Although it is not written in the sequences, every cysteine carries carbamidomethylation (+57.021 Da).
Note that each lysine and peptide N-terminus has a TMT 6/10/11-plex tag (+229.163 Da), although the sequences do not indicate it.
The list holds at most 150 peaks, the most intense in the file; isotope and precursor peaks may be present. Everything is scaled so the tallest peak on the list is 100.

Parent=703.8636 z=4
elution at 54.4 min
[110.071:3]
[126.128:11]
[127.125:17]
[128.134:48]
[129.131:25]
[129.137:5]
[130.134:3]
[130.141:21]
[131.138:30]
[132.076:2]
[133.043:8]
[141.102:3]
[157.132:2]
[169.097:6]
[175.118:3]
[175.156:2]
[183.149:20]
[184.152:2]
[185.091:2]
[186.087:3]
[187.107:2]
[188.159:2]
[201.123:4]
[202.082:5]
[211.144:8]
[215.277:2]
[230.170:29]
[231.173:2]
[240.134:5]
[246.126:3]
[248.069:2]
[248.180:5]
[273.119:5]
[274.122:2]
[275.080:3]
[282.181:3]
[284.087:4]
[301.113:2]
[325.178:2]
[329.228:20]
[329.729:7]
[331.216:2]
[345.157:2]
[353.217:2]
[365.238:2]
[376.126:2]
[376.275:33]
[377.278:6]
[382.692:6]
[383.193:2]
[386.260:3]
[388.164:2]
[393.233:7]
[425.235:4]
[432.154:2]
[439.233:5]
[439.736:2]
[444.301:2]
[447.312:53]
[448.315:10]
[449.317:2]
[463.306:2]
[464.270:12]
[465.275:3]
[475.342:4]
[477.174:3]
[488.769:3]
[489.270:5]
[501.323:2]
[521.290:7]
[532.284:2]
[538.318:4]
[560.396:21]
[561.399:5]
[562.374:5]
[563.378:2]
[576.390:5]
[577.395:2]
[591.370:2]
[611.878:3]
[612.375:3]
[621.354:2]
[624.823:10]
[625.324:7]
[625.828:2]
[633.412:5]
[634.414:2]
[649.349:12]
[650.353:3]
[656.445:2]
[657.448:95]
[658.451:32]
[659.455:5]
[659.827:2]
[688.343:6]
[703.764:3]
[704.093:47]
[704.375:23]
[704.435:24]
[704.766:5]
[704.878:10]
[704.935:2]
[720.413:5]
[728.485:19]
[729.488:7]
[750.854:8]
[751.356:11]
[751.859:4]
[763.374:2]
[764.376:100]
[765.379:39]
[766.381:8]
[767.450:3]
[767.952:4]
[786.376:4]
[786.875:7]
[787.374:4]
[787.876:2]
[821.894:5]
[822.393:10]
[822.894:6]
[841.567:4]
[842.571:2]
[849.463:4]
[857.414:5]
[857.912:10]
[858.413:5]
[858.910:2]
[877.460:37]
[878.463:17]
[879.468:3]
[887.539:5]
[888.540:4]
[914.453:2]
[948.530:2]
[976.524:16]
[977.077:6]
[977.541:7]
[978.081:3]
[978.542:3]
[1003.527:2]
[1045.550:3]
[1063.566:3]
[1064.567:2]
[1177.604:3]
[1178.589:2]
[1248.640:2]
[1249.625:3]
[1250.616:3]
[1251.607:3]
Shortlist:
  YAGQDIVSNASCTTNCLAPLAK | 99%
Calculated monoisotopic mass: 2811.4301 Da | Error: -1.7 ppm | Matched intensity: 69% | Cleavages seen: 16 of 21 | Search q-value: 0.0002 | Measured neutral mass: 2811.425 Da
Ions assigned:
m/z 376.275: y1
m/z 447.312: y2
m/z 560.396: y3
m/z 657.448: y4
m/z 329.228: y4^2
m/z 728.485: y5
m/z 841.567: y6
m/z 393.233: b1
m/z 464.270: b2
m/z 521.290: b3
m/z 649.349: b4
m/z 764.376: b5
m/z 877.460: b6
m/z 976.524: b7
m/z 1063.566: b8
m/z 1177.604: b9
m/z 1248.640: b10
m/z 1045.550: b8-18
m/z 365.238: a1
m/z 621.354: a4
m/z 849.463: a6
m/z 948.530: a7
m/z 141.102: AP-28 internal
m/z 169.097: AP internal
m/z 183.149: PL-28 internal
m/z 186.087: GQ internal
m/z 187.107: VS internal
m/z 202.082: SN internal
m/z 211.144: PL internal
m/z 246.126: CL-28 internal
m/z 248.069: SC internal
m/z 273.119: SNA internal
m/z 274.122: CL internal
m/z 275.080: NC internal
m/z 282.181: LAP internal
m/z 301.113: GQD internal
m/z 345.157: CLA internal
m/z 353.217: APLA internal
m/z 376.126: TNC internal
m/z 388.164: NCL internal
m/z 477.174: CTTN internal
m/z 133.043: C(cam) immonium
m/z 230.170: intact tag
m/z 126.128: reporter
m/z 127.125: reporter
m/z 128.134: reporter
m/z 129.131: reporter
m/z 129.137: reporter
m/z 130.134: reporter
m/z 130.141: reporter
m/z 131.138: reporter
m/z 184.152: PL-28 internal+i
m/z 231.173: intact tag+i
m/z 329.729: y4^2+i
m/z 377.278: y1+i
m/z 448.315: y2+i
m/z 449.317: y2+2i
m/z 465.275: b2+i
m/z 561.399: y3+i
m/z 650.353: b4+i
m/z 658.451: y4+i
m/z 659.455: y4+2i
m/z 729.488: y5+i
m/z 765.379: b5+i
m/z 766.381: b5+2i
m/z 842.571: y6+i
m/z 878.463: b6+i
m/z 879.468: b6+2i
m/z 1064.567: b8+i

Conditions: The protein sample was treated with trypsin for digestion.